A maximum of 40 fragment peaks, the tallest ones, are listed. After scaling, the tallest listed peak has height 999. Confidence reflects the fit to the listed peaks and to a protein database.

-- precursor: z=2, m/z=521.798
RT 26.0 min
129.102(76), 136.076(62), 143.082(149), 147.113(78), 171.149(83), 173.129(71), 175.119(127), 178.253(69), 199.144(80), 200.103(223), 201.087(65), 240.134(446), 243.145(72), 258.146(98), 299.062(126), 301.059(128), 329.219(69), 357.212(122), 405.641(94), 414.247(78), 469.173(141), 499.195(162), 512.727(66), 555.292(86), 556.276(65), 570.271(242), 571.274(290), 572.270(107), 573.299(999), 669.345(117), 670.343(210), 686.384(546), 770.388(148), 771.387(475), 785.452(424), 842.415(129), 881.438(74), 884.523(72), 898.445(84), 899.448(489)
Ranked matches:
- GTVVLPNGTGK (confidence 99%)
Modifications: none | Formula: C45H79N13O15 | Theoretical neutral mass: 1041.5819 Da | Cleavages seen: 5 of 10 | Neutral mass: 1041.581 Da | Stretches of unproven order: G1-T2, P6-G10
Peak assignments:
mz,ion
147.11,y1+
573.30,y6+
686.38,y7+
785.45,y8+
884.52,y9+
258.15,b3+
357.21,b4+
129.10,y1-H2O+
555.29,y6-H2O+
556.28,y6-NH3+
240.13,b3-H2O+
329.22,a4+
171.15,internal-VV-CO
199.14,internal-VV
Probable co-eluting peptide: AAGATVYMTR, 2+, precursor 520.76. Ions: b2+ 143.08, y1+ 175.12, b3+ 200.10, y4+ 570.27, y6+ 770.39, y8+ 898.45

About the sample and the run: The sample was prepared from Moorella thermoacetica ATCC 39073. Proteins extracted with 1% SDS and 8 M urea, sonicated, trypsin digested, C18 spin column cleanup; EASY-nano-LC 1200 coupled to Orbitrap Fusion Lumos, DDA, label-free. Proteolysis: trypsin. Instrument: Orbitrap Fusion Lumos, HCD.